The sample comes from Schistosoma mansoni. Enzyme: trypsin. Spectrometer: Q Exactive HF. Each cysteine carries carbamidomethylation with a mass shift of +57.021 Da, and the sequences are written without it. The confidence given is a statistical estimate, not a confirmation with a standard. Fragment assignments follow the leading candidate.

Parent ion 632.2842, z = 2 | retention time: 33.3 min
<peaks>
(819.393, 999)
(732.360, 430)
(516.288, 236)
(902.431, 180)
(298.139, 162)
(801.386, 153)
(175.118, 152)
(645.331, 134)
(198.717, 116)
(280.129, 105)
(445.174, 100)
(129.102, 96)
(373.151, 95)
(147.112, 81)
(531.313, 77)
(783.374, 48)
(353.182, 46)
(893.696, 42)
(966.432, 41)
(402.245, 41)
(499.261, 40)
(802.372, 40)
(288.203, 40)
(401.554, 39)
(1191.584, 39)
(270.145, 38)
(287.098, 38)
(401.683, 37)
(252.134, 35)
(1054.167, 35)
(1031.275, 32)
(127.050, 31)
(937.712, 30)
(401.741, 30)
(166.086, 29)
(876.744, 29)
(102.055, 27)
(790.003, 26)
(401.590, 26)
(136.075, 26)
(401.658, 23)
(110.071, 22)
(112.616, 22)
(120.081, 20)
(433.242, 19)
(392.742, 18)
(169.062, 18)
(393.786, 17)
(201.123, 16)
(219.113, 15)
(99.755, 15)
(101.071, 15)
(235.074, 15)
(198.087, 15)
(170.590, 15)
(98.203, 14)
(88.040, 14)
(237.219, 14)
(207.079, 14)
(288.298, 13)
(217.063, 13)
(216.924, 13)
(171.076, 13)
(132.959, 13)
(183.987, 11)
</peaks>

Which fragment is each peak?
175.12  y1 +R
288.20  y2 +L
402.25  y3 +N
516.29  y4 +N
645.33  y5 +E
732.36  y6 +S
819.39  y7 +S
966.43  y8 +M(+15.99)
298.14  b3 +(-17.03)-QSV
445.17  b4 +M(+15.99)
499.26  y4-NH3
801.39  y7-H2O
802.37  y7-NH3
401.68  y7-NH3 2+
902.43  y8-CH4SO
280.13  b3-H2O
171.08  a2
270.15  a3
207.08  int(M(+15.99)S-CO)
217.06  int(M(+15.99)S-H2O)
235.07  int(M(+15.99)S)
101.07  imm(Q)
102.06  imm(E)

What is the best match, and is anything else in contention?
(-17.03)-QSVM(+15.99)SSENNLR - 99%

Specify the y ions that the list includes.
y1, y2, y3, y4, y5, y6, y7 and y8.

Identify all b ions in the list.
b3 and b4.

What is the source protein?
ATP-dependent 6-phosphofructokinase (PFK, Q27778), residues 400 to 410; the same sequence is also encoded elsewhere (other genes: 1).